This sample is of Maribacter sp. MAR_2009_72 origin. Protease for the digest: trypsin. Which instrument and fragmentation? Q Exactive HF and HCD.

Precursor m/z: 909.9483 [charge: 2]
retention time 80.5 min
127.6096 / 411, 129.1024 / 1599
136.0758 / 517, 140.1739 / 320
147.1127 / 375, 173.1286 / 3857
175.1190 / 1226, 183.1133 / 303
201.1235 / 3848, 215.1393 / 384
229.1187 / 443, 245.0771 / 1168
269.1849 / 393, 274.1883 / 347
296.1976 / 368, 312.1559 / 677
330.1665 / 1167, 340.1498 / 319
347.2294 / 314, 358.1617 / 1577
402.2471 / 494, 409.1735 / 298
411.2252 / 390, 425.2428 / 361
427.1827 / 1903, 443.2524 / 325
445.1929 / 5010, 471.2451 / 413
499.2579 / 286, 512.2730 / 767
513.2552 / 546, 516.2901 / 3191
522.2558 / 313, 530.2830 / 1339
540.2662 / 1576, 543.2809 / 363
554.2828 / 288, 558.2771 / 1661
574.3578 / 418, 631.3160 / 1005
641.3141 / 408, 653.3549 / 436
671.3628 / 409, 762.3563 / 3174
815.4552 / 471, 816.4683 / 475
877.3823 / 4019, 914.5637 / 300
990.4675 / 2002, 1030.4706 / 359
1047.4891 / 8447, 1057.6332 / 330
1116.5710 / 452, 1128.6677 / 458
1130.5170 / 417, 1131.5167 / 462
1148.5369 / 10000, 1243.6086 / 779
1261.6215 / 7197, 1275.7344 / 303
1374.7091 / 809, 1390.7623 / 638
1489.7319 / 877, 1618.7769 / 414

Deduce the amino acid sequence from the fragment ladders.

The precursor is at m/z 909.9483, its charge is 2+, and its neutral mass is 1817.882 Da.

Reading from the C-terminal end, the y series starts at water plus a proton (19.018):
y1 175.1190: +156.1012 = R
y2 274.1883: +99.0693 = V
y? 402.2471: +128.0588 = tentatively Q, or A + G, order unknown
y? 516.2901: +114.0430 = N
y? 631.3160: +115.0259 = D
y? 762.3563: +131.0403 = M
y? 877.3823: +115.0260 = D
y? 990.4675: +113.0852 = L/I
y? 1047.4891: +57.0216 = G
y? 1148.5369: +101.0478 = T
y? 1261.6215: +113.0846 = L/I
y? 1374.7091: +113.0876 = L/I
y? 1489.7319: +115.0228 = D
y? 1618.7769: +129.0450 = E
From the last y ion up to MH+: 200.11 = tentatively L/I + S, or T + V, order unknown

With a proton (1.007) as the starting point, the b ladder from the N-terminus reads:
b2 201.1235: +200.1162 = tentatively L/I + S, or T + V, order unknown
b3 330.1665: +129.0430 = E
b4 445.1929: +115.0264 = D
b5 558.2771: +113.0842 = L/I
b6 671.3628: +113.0857 = L/I

The steps fix {200.1162}EDLLTGLDMDN{128.0588}VR, where a mass stands for residues that they leave open. Leu and Ile weigh the same, so both are written L.

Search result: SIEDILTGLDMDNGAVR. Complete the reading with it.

SI accounts for the 200.1162 gap (calc. 200.116).
GA accounts for the 128.0588 gap (calc. 128.059).
Calculated mass 1817.883 Da; observed 1817.882 Da.

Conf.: 99%
Marked peaks:
ion	m/z
a_2	173.1286
y_1	175.1190
b_2-H2O	183.1133
b_2	201.1235
internal-LT	215.1393
internal-DI	229.1187
internal-ED	245.0771
y_2	274.1883
b_3-H2O	312.1559
b_3	330.1665
internal-IED-H2O	340.1498
internal-IED	358.1617
y_4	402.2471
b_4-H2O	427.1827
internal-DILT	443.2524
b_4	445.1929
internal-IEDI	471.2451
y_5-NH3	499.2579
y_5	516.2901
a_5	530.2830
b_5-H2O	540.2662
b_5	558.2771
y_6	631.3160
b_6-H2O	653.3549
b_6	671.3628
y_7	762.3563
y_8	877.3823
y_9	990.4675
y_10-NH3	1030.4706
y_10	1047.4891
y_11-H2O	1130.5170
y_11-NH3	1131.5167
y_11	1148.5369
y_12-H2O	1243.6086
y_12	1261.6215
y_13	1374.7091
y_14	1489.7319
y_15	1618.7769